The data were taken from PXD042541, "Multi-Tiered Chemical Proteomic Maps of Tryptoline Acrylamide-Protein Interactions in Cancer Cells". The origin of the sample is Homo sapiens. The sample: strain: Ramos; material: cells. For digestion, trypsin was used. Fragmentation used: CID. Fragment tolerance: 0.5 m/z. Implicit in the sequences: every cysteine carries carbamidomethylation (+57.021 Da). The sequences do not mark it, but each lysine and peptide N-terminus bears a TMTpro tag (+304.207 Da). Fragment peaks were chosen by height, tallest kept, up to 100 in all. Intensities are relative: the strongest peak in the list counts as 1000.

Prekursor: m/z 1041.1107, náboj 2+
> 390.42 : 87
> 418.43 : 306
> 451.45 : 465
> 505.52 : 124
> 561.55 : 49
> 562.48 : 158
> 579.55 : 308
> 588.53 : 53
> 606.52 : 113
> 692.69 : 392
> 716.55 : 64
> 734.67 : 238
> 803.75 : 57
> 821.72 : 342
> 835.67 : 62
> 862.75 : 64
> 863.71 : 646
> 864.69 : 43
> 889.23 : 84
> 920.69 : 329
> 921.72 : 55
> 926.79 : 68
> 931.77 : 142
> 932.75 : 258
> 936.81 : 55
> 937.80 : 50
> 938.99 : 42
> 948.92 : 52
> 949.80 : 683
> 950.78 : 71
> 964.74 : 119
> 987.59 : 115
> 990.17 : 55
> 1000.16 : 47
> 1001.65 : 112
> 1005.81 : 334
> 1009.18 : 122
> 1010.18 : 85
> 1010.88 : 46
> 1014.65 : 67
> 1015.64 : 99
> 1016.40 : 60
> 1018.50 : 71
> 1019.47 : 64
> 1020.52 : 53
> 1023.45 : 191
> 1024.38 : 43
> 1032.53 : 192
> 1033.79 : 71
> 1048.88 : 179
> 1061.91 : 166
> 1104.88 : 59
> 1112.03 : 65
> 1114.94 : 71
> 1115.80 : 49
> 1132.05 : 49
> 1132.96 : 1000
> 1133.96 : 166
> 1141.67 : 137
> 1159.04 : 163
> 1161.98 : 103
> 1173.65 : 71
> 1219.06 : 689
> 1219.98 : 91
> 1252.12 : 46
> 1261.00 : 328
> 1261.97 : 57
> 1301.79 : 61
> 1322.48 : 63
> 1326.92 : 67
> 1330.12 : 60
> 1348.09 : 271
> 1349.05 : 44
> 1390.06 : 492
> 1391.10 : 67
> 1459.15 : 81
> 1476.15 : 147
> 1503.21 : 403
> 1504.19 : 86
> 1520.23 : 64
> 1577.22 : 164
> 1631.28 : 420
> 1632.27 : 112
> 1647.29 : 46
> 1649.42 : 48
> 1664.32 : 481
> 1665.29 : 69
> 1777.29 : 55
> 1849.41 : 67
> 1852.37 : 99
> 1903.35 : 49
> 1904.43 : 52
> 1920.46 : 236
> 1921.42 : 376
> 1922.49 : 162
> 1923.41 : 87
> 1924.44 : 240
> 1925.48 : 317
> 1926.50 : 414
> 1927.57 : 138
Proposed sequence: LSTQEGLVQELQK, probability 0.99
Calculated monoisotopic mass: 2080.2025 Da | Precursor error: +2.1 ppm | Backbone bonds with an ion: 12 of 12 | From protein: Kinesin-like protein KIFC1 (KIFC1, Q9BW19) | Measured neutral mass: 2080.207 Da
Ion assignments:
390.42,a1+
418.43,b1+
451.45,y1+
505.52,b2+
561.55,y2-H2O+
562.48,y2-NH3+
579.55,y2+
588.53,b3-H2O+
606.52,b3+
692.69,y3+
716.55,b4-H2O+
734.67,b4+
803.75,y4-H2O+
821.72,y4+
835.67,a5+
863.71,b5+
864.69,b5+ M+1
920.69,b6+
921.72,b6+ M+1
931.77,y5-H2O+
932.75,y5-NH3+
949.80,y5+
950.78,y5+ M+1
1015.64,b7-H2O+
1032.53,precursor-H2O++
1033.79,b7+
1048.88,y6+
1104.88,a8+
1114.94,b8-H2O+
1132.96,b8+
1133.96,b8+ M+1
1161.98,y7+
1219.06,y8+
1219.98,y8+ M+1
1261.00,b9+
1261.97,b9+ M+1
1330.12,y9-H2O+
1348.09,y9+
1349.05,y9+ M+1
1390.06,b10+
1391.10,b10+ M+1
1459.15,y10-NH3+
1476.15,y10+
1503.21,b11+
1504.19,b11+ M+1
1577.22,y11+
1631.28,b12+
1632.27,b12+ M+1
1664.32,y12+
1665.29,y12+ M+1